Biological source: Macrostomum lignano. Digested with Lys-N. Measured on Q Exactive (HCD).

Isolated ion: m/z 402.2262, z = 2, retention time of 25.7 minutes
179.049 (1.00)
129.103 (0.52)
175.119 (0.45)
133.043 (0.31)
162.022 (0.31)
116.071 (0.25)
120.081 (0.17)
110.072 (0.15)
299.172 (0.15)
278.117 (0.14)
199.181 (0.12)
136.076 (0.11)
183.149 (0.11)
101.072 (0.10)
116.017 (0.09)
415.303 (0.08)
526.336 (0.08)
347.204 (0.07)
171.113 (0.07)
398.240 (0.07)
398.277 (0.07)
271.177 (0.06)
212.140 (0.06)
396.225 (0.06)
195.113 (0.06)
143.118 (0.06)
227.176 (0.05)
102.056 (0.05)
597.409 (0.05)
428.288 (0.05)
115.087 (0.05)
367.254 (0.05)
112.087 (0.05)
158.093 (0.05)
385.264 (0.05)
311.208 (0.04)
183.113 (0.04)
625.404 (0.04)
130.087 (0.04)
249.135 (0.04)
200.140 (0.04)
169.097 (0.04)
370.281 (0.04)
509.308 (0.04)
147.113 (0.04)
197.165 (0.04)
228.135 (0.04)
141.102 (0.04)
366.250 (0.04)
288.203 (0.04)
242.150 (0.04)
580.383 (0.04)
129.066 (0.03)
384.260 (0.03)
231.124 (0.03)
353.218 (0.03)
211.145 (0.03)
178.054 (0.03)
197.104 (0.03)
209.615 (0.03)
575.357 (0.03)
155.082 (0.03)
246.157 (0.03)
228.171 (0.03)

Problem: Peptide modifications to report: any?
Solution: Yes, the following: carbamidomethylation on C7.

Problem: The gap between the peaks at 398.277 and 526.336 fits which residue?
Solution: The residue matching the gap of 128.059 is glutamine (Q), residue mass 128.059.

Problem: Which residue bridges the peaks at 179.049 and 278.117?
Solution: Spacing 99.068 -> valine (V), residue mass 99.068.

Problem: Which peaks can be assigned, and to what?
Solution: 179.049 -> y1, 278.117 -> y2, 228.171 -> b2, 398.277 -> b4, 526.336 -> b5, 625.404 -> b6, 211.145 -> b2-NH3, 509.308 -> b5-NH3, 370.281 -> a4, 597.409 -> a6, 299.172 -> GLQ internal, 398.240 -> VGLQ internal, 101.072 -> immonium Q, 133.043 -> immonium C(cam)

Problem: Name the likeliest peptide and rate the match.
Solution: KVGLQVC(cam) [secure]

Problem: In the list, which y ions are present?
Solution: y1 and y2.

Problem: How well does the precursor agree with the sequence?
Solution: Theoretical m/z 402.2258; mass error +0.9 ppm.

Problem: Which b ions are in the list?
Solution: b2, b4, b5 and b6.

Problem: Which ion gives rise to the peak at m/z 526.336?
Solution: Identity of m/z 526.336: b5 - the first 5 residues (KVGLQ), charge 1+.